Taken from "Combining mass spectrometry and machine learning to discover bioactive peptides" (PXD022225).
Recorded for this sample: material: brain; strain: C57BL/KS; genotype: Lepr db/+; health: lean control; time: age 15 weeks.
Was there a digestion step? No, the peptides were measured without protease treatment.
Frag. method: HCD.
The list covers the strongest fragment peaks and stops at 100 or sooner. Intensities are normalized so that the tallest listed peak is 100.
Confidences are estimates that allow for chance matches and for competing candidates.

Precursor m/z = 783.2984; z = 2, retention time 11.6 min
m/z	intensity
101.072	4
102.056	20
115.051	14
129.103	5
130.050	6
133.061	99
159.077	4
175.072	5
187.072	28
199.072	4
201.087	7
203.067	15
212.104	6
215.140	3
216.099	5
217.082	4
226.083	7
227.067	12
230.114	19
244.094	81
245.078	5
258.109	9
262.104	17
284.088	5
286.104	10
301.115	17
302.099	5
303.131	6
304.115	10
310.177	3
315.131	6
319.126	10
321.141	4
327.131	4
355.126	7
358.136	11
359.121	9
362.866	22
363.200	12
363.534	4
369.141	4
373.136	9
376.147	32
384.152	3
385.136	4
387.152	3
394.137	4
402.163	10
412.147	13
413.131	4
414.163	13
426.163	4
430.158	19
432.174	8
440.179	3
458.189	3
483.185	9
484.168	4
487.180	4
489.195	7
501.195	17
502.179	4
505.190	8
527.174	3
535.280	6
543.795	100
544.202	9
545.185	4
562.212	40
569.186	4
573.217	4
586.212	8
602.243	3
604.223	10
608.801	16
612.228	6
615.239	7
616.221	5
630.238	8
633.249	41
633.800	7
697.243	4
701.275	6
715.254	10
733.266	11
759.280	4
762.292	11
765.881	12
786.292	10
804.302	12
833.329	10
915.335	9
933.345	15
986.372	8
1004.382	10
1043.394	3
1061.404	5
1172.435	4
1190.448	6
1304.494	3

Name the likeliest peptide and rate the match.
SDTQGDEAEAGEGGEN
Estimated confidence: high
Other contenders: nothing close

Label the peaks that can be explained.
133.061  y1+
262.104  y2+
319.126  y3+
376.147  y4+
505.190  y5+
562.212  y6+
633.249  y7+
762.292  y8+
833.329  y9+
203.067  b2+
304.115  b3+
432.174  b4+
489.195  b5+
604.223  b6+
733.266  b7+
804.302  b8+
933.345  b9+
1004.382  b10+
1061.404  b11+
1190.448  b12+
1304.494  b14+
115.051  y1-H2O+
244.094  y2-H2O+
245.078  y2-NH3+
301.115  y3-H2O+
302.099  y3-NH3+
358.136  y4-H2O+
359.121  y4-NH3+
487.180  y5-H2O+
544.202  y6-H2O+
545.185  y6-NH3+
615.239  y7-H2O+
616.221  y7-NH3+
286.104  b3-H2O+
414.163  b4-H2O+
586.212  b6-H2O+
715.254  b7-H2O+
786.292  b8-H2O+
915.335  b9-H2O+
986.372  b10-H2O+
1043.394  b11-H2O+
1172.435  b12-H2O+
175.072  a2+
159.077  int(GE-CO)
187.072  int(GE)
199.072  int(DT-H2O)
201.087  int(EA)
212.104  int(TQ-H2O)
217.082  int(DT)
230.114  int(TQ)
258.109  int(EAG)
315.131  int(AGEG)
373.136  int(GDEA)
387.152  int(EAGE)
402.163  int(DTQG)
430.158  int(QGDE)
101.072  immonium Q
102.056  immonium E